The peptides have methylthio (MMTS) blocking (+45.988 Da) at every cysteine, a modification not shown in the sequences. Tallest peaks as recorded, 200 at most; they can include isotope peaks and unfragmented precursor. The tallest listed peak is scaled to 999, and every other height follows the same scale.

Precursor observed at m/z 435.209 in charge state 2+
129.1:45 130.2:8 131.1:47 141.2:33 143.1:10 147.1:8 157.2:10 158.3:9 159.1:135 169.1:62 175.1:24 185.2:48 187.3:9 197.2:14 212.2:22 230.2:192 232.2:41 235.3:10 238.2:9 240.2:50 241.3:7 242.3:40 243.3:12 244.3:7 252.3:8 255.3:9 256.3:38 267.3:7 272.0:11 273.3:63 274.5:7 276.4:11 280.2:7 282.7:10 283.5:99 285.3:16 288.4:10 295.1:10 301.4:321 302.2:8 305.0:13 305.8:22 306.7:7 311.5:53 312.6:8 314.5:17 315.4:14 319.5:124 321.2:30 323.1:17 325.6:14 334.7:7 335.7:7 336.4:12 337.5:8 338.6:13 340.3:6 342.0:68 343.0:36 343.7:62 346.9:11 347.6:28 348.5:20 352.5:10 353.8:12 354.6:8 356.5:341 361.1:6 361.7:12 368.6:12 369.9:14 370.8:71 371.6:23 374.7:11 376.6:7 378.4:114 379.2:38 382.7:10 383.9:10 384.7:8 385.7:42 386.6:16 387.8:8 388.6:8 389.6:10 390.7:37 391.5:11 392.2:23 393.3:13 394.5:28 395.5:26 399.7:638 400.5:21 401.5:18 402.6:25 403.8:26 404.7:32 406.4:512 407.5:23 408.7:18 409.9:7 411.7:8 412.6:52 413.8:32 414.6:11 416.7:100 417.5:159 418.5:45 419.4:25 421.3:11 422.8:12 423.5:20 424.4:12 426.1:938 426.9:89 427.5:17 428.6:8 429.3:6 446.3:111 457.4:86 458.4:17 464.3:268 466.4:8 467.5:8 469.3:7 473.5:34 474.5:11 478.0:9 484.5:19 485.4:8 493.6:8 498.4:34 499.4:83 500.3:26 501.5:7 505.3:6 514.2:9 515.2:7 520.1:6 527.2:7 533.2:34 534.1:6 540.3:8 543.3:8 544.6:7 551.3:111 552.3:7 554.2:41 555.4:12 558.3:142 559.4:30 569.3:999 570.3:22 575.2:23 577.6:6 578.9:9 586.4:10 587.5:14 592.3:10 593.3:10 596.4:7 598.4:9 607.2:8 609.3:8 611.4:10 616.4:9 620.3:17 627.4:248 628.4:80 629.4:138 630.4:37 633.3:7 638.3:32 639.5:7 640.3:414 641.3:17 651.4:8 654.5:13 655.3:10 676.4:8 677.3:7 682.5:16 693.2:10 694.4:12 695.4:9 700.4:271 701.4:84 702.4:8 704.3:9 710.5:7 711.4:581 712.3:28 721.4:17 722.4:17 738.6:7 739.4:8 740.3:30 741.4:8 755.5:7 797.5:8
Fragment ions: a2 (131.1); b2-H2O (141.2); b2 (159.1); y1 (175.1); b3-H2O (212.2); b3 (230.2); y2 (232.2); b4 (301.4); y3 (319.5); y7++ (356.5); y4 (406.4); y4 isotope (407.5); p-H2O++ (426.1); b5-H2O (446.3); b5 (464.3); b6-H2O (533.2); b6-H2O isotope (534.1); b6 (551.3); b6 isotope (552.3); y5 (569.3); y5 isotope (570.3); b7 (638.3); b7 isotope (639.5); y6 (640.3); y6 isotope (641.3); y7 (711.4); y7 isotope (712.3)
Likeliest peptide: SAAAYSSGR (almost certain)
Elemental formula: C35H56N12O14; Calculated mass: 868.4039 Da; Matched intensity: 52%; Measured neutral mass: 868.403 Da; Order taken from the database: S1-A2

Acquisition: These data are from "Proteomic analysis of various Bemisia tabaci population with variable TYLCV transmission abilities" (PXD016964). The biological source of the sample is Bemisia tabaci. Sample details: material: whole adult insects; medium: cotton seedlings. The protease used was trypsin. Data acquired on LTQ Orbitrap Velos. Fragment masses are of low resolution, good to about 0.5 m/z.